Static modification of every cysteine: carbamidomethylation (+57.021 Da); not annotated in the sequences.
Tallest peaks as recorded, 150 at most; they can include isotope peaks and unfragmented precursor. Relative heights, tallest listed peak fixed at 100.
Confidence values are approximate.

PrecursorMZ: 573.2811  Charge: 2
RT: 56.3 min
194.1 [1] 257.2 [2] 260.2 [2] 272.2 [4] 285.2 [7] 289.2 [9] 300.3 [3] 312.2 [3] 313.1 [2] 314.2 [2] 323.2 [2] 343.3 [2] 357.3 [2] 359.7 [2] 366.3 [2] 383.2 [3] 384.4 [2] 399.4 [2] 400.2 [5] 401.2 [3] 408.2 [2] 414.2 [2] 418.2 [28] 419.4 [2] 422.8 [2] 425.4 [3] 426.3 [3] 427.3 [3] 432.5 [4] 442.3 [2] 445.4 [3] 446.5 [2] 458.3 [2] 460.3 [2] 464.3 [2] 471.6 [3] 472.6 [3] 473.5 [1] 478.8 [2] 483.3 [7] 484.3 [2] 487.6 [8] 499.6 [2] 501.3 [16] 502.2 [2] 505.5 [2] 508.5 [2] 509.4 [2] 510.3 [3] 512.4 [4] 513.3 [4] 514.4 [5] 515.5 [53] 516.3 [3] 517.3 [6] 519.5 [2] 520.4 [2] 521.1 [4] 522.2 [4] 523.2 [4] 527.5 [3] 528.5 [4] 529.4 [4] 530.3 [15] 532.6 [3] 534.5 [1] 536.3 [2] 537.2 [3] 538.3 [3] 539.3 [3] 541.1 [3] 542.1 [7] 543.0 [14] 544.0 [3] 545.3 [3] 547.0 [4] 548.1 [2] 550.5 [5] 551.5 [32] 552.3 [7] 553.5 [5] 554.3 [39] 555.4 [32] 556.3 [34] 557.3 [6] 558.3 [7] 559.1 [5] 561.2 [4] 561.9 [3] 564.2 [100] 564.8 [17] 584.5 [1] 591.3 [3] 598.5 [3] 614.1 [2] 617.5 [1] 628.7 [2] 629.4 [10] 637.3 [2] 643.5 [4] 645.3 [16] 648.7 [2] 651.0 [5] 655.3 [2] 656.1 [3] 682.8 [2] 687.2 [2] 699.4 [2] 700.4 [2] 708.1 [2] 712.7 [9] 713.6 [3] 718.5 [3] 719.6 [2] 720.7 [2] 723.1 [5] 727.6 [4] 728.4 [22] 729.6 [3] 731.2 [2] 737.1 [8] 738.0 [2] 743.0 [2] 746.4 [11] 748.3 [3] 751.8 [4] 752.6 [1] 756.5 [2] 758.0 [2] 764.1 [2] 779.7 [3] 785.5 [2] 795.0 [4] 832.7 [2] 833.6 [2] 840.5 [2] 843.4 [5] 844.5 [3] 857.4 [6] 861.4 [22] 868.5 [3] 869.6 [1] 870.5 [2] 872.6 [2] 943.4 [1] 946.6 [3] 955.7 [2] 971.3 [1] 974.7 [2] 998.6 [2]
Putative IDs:
1. (+43.01)-GALDTAGVENR (highly likely)
Modifications: carbamylation on the N-terminus
Chemical formula: C45H76N16O19
Precursor mass error: +0.3 ppm
Intensity explained: 41%
Bond coverage: 7 of 10
Source protein: Small ribosomal subunit protein uS12 (rpsL, P21472)
Precursor neutral mass: 1144.548 Da
Order not shown by the fragments: G1-A2, A6-G7, N10-R11
Matched peaks: y2-NH3 = 272.2, b3 = 285.2, y2 = 289.2, y3 = 418.2, y3 M+1 = 419.4, b5-H2O = 483.3, b5-H2O M+1 = 484.3, y9++ = 487.6, b5 = 501.3, b5 M+1 = 502.2, y4 = 517.3, b6-H2O = 554.3, y5-H2O = 556.3, prec-H2O++ = 564.2, b7 = 629.4, y6 = 645.3, b8 = 728.4, y7 = 746.4, y8-H2O = 843.4, b9 = 857.4, y8 = 861.4

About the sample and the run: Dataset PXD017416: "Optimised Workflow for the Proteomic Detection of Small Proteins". Taxonomy: Bacillus subtilis subsp. subtilis str. 168. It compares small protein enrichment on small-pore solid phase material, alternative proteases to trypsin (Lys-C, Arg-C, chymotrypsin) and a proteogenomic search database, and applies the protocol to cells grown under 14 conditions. Sample conditions: strain: 168 trp+; material: cells; extract: Lys-C digest; method: LTQ Orbitrap Elite, CID. The digestion used trypsin. Peptides were fragmented with CID. Expect fragment mass errors of up to 0.5 m/z.